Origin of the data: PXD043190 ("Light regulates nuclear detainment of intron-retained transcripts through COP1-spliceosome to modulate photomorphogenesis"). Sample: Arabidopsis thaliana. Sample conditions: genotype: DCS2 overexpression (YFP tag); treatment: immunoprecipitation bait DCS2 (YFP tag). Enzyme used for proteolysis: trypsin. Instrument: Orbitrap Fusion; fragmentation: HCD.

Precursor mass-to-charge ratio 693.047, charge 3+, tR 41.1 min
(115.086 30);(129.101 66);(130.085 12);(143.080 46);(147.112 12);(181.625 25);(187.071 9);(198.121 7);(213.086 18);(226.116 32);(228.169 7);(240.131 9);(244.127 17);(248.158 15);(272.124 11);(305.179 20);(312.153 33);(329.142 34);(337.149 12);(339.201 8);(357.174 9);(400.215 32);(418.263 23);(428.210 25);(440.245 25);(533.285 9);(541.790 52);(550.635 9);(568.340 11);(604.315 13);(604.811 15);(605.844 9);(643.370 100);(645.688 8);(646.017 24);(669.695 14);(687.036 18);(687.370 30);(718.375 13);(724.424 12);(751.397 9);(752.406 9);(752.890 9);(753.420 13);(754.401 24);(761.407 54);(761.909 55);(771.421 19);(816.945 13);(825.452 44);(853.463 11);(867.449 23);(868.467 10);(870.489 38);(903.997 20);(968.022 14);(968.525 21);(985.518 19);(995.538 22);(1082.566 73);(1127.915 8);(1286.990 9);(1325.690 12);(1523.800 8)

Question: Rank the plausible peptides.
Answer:
1. AAEGVKPVDKPDVQPQLGTK	very strong, 99%

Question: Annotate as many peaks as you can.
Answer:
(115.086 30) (a2);(129.101 66) (y1-H2O);(130.085 12) (y1-NH3);(143.080 46) (b2);(147.112 12) (y1);(181.625 25) (none);(187.071 9) (EG internal);(198.121 7) (QP-CO internal);(213.086 18) (PD internal);(226.116 32) (QP internal);(228.169 7) (VK internal);(240.131 9) (none);(244.127 17) (a3);(248.158 15) (y2);(272.124 11) (b3);(305.179 20) (y3);(312.153 33) (PVD internal);(329.142 34) (b4);(337.149 12) (none);(339.201 8) (PQL internal);(357.174 9) (AEGV internal);(400.215 32) (a5);(418.263 23) (y4);(428.210 25) (b5);(440.245 25) (KPVD internal);(533.285 9) (y10-NH3++);(541.790 52) (y10++);(550.635 9) (none);(568.340 11) (none);(604.315 13) (b12++);(604.811 15) (b12++ M+1);(605.844 9) (y11++);(643.370 100) (y6);(645.688 8) (y18+++);(646.017 24) (none);(669.695 14) (none);(687.036 18) (parent-H2O+++);(687.370 30) (parent-NH3+++);(718.375 13) (none);(724.424 12) (none);(751.397 9) (none);(752.406 9) (y14-H2O++);(752.890 9) (y14-NH3++);(753.420 13) (y7-H2O);(754.401 24) (y7-NH3);(761.407 54) (y14++);(761.909 55) (y14++ M+1);(771.421 19) (y7);(816.945 13) (y15-NH3++);(825.452 44) (y15++);(853.463 11) (y8-NH3);(867.449 23) (b9);(868.467 10) (none);(870.489 38) (y8);(903.997 20) (none);(968.022 14) (y18++);(968.525 21) (y18++ M+1);(985.518 19) (y9);(995.538 22) (b10);(1082.566 73) (y10);(1127.915 8) (none);(1286.990 9) (none);(1325.690 12) (y12);(1523.800 8) (none)